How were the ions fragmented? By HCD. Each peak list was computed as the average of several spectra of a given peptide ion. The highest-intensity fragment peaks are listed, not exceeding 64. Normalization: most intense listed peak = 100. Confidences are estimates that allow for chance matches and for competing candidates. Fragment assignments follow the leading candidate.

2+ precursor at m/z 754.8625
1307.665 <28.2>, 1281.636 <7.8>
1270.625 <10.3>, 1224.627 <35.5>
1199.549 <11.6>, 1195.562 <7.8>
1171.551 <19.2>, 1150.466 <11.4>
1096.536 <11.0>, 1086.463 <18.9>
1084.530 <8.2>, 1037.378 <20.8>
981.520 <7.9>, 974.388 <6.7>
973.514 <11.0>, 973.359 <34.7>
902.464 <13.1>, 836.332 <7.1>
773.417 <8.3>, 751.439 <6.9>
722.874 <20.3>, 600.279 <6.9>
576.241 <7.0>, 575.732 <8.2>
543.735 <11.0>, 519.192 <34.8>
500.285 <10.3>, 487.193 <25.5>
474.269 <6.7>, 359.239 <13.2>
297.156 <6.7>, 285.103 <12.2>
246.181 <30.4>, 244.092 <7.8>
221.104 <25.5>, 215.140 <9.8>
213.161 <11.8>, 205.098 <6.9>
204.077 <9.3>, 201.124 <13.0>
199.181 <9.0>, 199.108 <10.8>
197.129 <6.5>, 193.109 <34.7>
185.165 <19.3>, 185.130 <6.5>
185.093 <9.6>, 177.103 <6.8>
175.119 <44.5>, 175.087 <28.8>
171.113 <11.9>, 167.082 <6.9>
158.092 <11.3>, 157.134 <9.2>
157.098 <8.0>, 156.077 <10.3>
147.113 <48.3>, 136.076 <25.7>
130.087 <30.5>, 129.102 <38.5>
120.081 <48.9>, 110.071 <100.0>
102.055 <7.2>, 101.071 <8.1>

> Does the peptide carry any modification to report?
Yes: oxidation on M2 and a sodium ion in place of a proton on D9.

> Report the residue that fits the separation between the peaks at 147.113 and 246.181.
The residue mass of valine (V) is 99.068, which matches the gap of 99.068.

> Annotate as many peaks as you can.
y1 +K = 147.113, y2 +V = 246.181, y7 = 751.439, y9 +TE = 981.520, y11 +GW = 1224.627, b2 +HM[Oxidation] = 285.103, b9 = 1037.378, b9++ = 519.192, b10 +L = 1150.466, b10++ = 575.732, y1-H2O = 129.102, y1-NH3 = 130.087, y12-CH4SO = 1307.665, b2-CH4SO = 221.104, b10-CH4SO = 1086.463, b11-CH4SO = 1199.549, precursor-CH4SO++ = 722.874, imm E = 102.055, imm H = 110.071, b10++ 13C = 576.241

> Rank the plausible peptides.
HM[Oxidation]GWTEAADLIVK and a sodium ion in place of a proton (+21.982 Da), position not fixed by the fragments (0.99)

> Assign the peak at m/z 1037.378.
The annotation at m/z 1037.378 is b9, which stands for the first 9 residues (HMGWTEAAD), charge 1+.

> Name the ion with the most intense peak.
The annotation at m/z 110.071 is imm H, which stands for the immonium ion of histidine.

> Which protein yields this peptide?
Isocitrate dehydrogenase [NADP] (icd, P08200), residues 366 to 378.

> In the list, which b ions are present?
b2, b9 and b10.